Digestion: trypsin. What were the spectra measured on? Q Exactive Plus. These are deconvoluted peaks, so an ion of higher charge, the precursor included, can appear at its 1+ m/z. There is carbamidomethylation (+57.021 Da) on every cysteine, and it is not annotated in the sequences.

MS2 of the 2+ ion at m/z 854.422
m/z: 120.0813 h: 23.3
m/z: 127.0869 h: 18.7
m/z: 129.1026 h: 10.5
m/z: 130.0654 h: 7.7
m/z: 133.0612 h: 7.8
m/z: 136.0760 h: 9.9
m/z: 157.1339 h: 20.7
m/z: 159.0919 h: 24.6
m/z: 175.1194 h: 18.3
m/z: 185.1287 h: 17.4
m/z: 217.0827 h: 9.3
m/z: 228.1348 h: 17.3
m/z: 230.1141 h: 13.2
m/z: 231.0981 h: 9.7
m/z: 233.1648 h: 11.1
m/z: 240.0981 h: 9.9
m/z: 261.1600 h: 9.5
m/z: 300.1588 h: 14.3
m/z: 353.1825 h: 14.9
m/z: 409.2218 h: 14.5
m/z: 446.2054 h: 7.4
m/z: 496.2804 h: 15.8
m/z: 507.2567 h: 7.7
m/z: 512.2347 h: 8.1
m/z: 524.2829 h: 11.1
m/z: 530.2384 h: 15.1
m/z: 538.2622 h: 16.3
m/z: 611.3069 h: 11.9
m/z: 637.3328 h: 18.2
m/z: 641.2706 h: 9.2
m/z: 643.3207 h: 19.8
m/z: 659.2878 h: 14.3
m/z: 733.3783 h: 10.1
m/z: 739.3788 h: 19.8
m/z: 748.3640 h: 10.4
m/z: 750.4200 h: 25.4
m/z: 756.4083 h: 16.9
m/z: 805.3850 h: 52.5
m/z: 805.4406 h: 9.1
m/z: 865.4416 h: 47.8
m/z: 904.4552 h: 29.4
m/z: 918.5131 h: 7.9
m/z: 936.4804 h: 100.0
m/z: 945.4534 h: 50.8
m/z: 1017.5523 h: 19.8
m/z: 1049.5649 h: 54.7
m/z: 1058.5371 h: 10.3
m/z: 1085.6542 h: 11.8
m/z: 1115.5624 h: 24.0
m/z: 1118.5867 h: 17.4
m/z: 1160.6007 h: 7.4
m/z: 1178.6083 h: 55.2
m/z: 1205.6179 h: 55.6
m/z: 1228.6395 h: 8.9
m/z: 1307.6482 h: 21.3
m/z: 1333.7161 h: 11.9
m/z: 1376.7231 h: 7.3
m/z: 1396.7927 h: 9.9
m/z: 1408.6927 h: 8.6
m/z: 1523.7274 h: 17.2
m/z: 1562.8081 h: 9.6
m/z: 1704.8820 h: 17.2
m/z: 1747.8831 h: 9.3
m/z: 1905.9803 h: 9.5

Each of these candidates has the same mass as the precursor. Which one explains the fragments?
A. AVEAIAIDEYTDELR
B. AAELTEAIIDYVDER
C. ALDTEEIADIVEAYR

Answer: C (ALDTEEIADIVEAYR). Match counts for b and y ions: 3 for A, 1 for B and 15 for C.

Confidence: 0.99
Annotated peaks: 136.0760 = immonium Y, 157.1339 = a2, 175.1194 = y1, 185.1287 = b2, 217.0827 = int. DT, 231.0981 = int. TE, 300.1588 = b3, 409.2218 = y3, 512.2347 = b5-H2O, 538.2622 = y4, 637.3328 = y5, 659.2878 = b6, 750.4200 = y6, 865.4416 = y7, 936.4804 = y8, 1049.5649 = y9, 1160.6007 = y10-H2O, 1178.6083 = y10, 1307.6482 = y11, 1408.6927 = y12, 1523.7274 = y13